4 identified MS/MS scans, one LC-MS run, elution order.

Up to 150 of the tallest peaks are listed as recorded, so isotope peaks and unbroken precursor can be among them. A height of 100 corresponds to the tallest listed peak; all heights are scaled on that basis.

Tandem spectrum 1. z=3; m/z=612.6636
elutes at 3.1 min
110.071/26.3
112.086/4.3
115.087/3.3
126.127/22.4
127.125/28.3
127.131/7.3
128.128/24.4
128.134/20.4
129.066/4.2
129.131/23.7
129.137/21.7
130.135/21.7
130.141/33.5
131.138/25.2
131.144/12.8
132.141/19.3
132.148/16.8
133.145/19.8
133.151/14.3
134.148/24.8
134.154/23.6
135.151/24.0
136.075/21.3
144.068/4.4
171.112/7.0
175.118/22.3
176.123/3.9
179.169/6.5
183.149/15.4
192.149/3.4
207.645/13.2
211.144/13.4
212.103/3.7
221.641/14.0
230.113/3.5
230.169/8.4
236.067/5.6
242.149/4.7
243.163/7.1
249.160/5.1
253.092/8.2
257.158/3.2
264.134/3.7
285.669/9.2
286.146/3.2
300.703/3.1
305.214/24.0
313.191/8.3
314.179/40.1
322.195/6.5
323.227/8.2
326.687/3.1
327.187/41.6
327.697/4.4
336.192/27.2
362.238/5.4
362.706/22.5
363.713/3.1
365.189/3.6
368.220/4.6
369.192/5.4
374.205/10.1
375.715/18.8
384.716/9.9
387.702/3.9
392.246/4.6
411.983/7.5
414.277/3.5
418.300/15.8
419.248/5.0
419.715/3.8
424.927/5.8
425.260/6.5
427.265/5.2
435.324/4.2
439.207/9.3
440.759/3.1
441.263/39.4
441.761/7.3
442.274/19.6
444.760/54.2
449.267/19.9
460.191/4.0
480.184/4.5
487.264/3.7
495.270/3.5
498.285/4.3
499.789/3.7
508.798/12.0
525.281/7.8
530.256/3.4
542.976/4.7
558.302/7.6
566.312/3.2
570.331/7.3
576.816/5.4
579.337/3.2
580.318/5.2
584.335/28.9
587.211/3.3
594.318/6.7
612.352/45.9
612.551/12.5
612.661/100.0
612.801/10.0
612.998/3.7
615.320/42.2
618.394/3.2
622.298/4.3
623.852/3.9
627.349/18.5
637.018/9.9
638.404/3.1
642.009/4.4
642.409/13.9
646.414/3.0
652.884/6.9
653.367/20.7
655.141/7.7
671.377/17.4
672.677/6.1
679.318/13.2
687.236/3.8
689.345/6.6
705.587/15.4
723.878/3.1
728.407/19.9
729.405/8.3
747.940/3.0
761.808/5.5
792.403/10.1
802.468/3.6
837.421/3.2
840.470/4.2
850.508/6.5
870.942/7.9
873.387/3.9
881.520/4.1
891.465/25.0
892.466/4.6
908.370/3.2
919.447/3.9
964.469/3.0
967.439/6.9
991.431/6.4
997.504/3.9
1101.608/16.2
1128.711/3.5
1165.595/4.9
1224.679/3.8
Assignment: (+304.21)-HAGTPLYLGATAGM(+15.99)R - 0.99
Modifications: a TMTpro tag on the N-terminus and oxidation on M14
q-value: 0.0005
Fragment assignments:
| m/z | ion |
|---|---|
| 175.118 | y1 +R |
| 622.298 | y6 |
| 679.318 | y7 +G |
| 792.403 | y8 +L |
| 1165.595 | y11 +PLY |
| 442.274 | b1 +(+304.21)-H |
| 221.641 | b1 2+ |
| 257.158 | b2 2+ +A |
| 570.331 | b3 +G |
| 285.669 | b3 2+ |
| 671.377 | b4 +T |
| 336.192 | b4 2+ |
| 384.716 | b5 2+ +P |
| 881.520 | b6 +L |
| 441.263 | b6 2+ |
| 579.337 | b8 2+ +YL |
| 487.264 | y5-CH4SO |
| 558.302 | y6-CH4SO |
| 615.320 | y7-CH4SO |
| 728.407 | y8-CH4SO |
| 387.702 | y8-H2O 2+ |
| 891.465 | y9-CH4SO |
| 1101.608 | y11-CH4SO |
| 689.345 | y14-NH3 2+ |
| 653.367 | b4-H2O |
| 327.187 | b4-H2O 2+ |
| 375.715 | b5-H2O 2+ |
| 414.277 | a1 |
| 612.661 | parent 3+ |
| 212.103 | internal AGT-H2O |
| 230.113 | internal AGT |
| 242.149 | internal LGA |
| 374.205 | internal PLY |
| 110.071 | imm. H |
| 112.086 | imm. R-NH3 |
| 136.075 | imm. Y |
| 305.214 | tag ion |
| 126.127 | tag reporter |
| 127.125 | tag reporter |
| 127.131 | tag reporter |
| 128.128 | tag reporter |
| 128.134 | tag reporter |
| 129.131 | tag reporter |
| 129.137 | tag reporter |
| 130.135 | tag reporter |
| 130.141 | tag reporter |
| 131.138 | tag reporter |
| 131.144 | tag reporter |
| 132.141 | tag reporter |
| 132.148 | tag reporter |
| 133.145 | tag reporter |
| 133.151 | tag reporter |
| 134.148 | tag reporter |
| 134.154 | tag reporter |
| 135.151 | tag reporter |
| 176.123 | y1 13C |
| 441.761 | b6 2+ 13C |
| 612.998 | parent 3+ 13C |
| 729.405 | y8-CH4SO 13C |
| 892.466 | y9-CH4SO 13C |

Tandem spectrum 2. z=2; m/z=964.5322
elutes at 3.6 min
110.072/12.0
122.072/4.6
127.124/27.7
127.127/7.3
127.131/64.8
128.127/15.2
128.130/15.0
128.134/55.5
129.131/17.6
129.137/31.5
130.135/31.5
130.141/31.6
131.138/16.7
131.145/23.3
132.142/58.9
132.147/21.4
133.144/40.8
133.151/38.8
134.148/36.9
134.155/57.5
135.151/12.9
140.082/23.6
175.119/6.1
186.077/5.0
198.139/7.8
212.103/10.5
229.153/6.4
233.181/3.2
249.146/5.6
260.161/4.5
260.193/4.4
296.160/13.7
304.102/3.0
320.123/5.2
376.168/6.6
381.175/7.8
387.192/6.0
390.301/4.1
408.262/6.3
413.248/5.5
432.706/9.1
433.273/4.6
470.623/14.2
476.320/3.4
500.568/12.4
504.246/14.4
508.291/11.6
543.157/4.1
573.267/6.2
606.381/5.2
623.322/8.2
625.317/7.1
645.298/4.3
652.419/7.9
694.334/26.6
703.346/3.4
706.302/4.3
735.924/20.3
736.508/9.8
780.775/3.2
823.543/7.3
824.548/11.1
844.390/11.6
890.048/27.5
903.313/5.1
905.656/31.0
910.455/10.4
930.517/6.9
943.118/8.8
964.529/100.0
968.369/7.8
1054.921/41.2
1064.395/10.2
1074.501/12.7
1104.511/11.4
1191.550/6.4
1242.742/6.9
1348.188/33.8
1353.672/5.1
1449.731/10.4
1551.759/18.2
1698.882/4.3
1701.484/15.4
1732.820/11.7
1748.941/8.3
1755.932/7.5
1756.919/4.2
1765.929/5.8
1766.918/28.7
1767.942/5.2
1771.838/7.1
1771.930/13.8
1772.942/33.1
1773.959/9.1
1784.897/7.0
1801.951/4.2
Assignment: (+304.21)-K(+304.21)SPSPEFSGMPR - 0.90
Modifications: a TMTpro tag on the N-terminus and a TMTpro tag on K1
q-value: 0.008
Fragment assignments:
| m/z | ion |
|---|---|
| 175.119 | y1 +R |
| 694.334 | y6 |
| 1104.511 | y10 |
| 1191.550 | y11 +S |
| 824.548 | b2 +(+304.21)-K(+304.21)S |
| 964.529 | parent 2+ |
| 127.124 | tag reporter |
| 127.127 | tag reporter |
| 127.131 | tag reporter |
| 128.127 | tag reporter |
| 128.130 | tag reporter |
| 128.134 | tag reporter |
| 129.131 | tag reporter |
| 129.137 | tag reporter |
| 130.135 | tag reporter |
| 130.141 | tag reporter |
| 131.138 | tag reporter |
| 131.145 | tag reporter |
| 132.142 | tag reporter |
| 132.147 | tag reporter |
| 133.144 | tag reporter |
| 133.151 | tag reporter |
| 134.148 | tag reporter |
| 134.155 | tag reporter |
| 135.151 | tag reporter |

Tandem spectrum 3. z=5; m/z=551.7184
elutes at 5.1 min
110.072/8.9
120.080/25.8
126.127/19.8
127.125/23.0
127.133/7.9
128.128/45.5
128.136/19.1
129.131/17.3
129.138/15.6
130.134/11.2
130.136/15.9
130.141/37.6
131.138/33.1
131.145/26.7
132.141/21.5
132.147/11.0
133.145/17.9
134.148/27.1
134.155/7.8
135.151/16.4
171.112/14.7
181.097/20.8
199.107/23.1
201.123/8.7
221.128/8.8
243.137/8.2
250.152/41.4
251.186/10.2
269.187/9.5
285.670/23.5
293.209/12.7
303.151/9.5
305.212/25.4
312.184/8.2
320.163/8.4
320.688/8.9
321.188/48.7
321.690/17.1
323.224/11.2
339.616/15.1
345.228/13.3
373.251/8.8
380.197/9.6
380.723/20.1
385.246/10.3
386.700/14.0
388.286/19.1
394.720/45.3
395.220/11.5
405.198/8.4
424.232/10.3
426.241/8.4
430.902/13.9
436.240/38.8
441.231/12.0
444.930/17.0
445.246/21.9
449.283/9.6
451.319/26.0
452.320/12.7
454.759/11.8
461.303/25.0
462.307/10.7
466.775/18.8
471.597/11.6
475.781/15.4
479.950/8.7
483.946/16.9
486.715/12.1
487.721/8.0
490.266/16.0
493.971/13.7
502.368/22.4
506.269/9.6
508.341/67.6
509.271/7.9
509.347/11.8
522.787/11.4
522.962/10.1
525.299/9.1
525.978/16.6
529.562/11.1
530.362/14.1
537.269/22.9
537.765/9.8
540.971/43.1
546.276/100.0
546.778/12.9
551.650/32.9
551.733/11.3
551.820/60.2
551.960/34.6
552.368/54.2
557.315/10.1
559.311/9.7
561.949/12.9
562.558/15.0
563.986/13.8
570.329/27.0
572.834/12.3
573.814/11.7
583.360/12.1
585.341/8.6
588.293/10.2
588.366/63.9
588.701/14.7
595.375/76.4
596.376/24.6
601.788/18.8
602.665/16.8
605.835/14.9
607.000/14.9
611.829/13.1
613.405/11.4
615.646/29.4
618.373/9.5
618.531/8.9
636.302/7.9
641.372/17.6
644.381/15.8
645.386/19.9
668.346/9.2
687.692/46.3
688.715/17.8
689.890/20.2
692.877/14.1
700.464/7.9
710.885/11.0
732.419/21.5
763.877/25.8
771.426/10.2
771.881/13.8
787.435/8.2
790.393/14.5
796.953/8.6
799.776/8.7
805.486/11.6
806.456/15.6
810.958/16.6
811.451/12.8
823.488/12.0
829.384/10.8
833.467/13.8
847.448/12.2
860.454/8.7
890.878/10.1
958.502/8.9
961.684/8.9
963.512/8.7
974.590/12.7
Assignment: (+304.21)-GHAAFTSDPK(+304.21)PTIEVSGK(+304.21) - 0.99
Modifications: a TMTpro tag on the N-terminus, a TMTpro tag on K10 and a TMTpro tag on K18
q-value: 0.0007
Fragment assignments:
| m/z | ion |
|---|---|
| 451.319 | y1 +K(+304.21) |
| 508.341 | y2 +G |
| 595.375 | y3 +S |
| 823.488 | y5 +EV |
| 250.152 | b2 2+ +(+304.21)-GH |
| 570.329 | b3 +A |
| 285.670 | b3 2+ |
| 641.372 | b4 +A |
| 321.188 | b4 2+ |
| 394.720 | b5 2+ +F |
| 445.246 | b6 2+ +T |
| 546.276 | b8 2+ +SD |
| 810.958 | b10 2+ +PK(+304.21) |
| 540.971 | b10 3+ |
| 607.000 | b12 3+ +PT |
| 805.486 | y5-H2O |
| 806.456 | y5-NH3 |
| 312.184 | b4-H2O 2+ |
| 436.240 | b6-H2O 2+ |
| 958.502 | b7-H2O |
| 537.269 | b8-H2O 2+ |
| 320.163 | internal AFT |
| 441.231 | internal PTIE |
| 645.386 | internal DPK(+304.21) |
| 732.419 | internal SDPK(+304.21) |
| 110.072 | imm. H |
| 120.080 | imm. F |
| 305.212 | tag ion |
| 126.127 | tag reporter |
| 127.125 | tag reporter |
| 127.133 | tag reporter |
| 128.128 | tag reporter |
| 128.136 | tag reporter |
| 129.131 | tag reporter |
| 129.138 | tag reporter |
| 130.134 | tag reporter |
| 130.136 | tag reporter |
| 130.141 | tag reporter |
| 131.138 | tag reporter |
| 131.145 | tag reporter |
| 132.141 | tag reporter |
| 132.147 | tag reporter |
| 133.145 | tag reporter |
| 134.148 | tag reporter |
| 134.155 | tag reporter |
| 135.151 | tag reporter |
| 321.690 | b4 2+ 13C |
| 395.220 | b5 2+ 13C |
| 452.320 | y1 13C |
| 509.347 | y2 13C |
| 537.765 | b8-H2O 2+ 13C |
| 546.778 | b8 2+ 13C |
| 596.376 | y3 13C |

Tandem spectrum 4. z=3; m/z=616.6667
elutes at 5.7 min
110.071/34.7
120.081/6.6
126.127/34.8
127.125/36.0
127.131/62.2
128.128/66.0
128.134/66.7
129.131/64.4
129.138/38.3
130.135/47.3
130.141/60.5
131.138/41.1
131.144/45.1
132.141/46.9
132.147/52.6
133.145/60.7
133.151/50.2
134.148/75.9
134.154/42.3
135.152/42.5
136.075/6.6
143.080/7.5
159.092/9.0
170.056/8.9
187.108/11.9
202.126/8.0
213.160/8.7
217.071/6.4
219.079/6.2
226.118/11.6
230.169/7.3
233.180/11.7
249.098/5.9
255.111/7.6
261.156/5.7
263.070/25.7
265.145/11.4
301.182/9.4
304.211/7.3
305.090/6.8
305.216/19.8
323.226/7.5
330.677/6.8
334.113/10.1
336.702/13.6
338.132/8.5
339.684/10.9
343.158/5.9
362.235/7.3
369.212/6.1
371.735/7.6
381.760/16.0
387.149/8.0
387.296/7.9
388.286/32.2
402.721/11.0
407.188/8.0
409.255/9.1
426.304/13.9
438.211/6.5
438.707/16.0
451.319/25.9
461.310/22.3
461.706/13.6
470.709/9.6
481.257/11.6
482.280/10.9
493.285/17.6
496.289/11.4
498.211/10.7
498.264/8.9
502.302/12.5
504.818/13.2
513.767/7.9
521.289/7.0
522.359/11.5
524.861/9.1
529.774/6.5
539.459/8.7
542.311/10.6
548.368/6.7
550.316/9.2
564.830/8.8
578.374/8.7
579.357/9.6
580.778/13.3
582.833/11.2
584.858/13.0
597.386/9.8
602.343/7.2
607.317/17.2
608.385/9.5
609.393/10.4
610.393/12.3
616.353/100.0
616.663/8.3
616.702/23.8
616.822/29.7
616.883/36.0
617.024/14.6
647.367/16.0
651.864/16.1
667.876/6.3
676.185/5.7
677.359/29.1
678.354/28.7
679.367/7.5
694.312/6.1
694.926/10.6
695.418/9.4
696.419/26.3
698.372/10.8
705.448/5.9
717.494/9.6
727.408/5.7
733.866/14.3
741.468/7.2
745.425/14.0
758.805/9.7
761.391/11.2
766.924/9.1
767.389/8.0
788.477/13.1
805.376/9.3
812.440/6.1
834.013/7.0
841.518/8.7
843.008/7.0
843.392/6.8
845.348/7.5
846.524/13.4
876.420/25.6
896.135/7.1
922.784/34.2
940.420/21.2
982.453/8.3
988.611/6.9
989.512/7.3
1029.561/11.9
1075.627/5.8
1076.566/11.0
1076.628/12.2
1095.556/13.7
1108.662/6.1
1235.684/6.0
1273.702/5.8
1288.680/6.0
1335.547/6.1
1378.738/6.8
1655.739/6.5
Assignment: (+304.21)-GMGGAM(+15.99)DLVSSAK(+304.21) - 0.90
Modifications: a TMTpro tag on the N-terminus, oxidation on M6 and a TMTpro tag on K13
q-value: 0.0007
Fragment assignments:
| m/z | ion |
|---|---|
| 451.319 | y1 +K(+304.21) |
| 522.359 | y2 +A |
| 609.393 | y3 +S |
| 696.419 | y4 +S |
| 362.235 | b1 +(+304.21)-G |
| 607.317 | b4 +MGG |
| 678.354 | b5 +A |
| 940.420 | b7 +M(+15.99)D |
| 761.391 | b6-CH4SO |
| 876.420 | b7-CH4SO |
| 616.663 | parent 3+ |
| 305.216 | tag ion |
| 126.127 | tag reporter |
| 127.125 | tag reporter |
| 127.131 | tag reporter |
| 128.128 | tag reporter |
| 128.134 | tag reporter |
| 129.131 | tag reporter |
| 129.138 | tag reporter |
| 130.135 | tag reporter |
| 130.141 | tag reporter |
| 131.138 | tag reporter |
| 131.144 | tag reporter |
| 132.141 | tag reporter |
| 132.147 | tag reporter |
| 133.145 | tag reporter |
| 133.151 | tag reporter |
| 134.148 | tag reporter |
| 134.154 | tag reporter |
| 135.152 | tag reporter |

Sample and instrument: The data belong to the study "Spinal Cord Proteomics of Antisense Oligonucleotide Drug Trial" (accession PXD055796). The analysed material came from Homo sapiens. Sample conditions: run type: fraction series; material: spinal cord tissue; extract: high-pH reversed-phase peptide fraction; fraction: 06. Peptides were generated by digestion with trypsin. Peptides were fragmented with HCD and the spectra were recorded on Orbitrap Astral.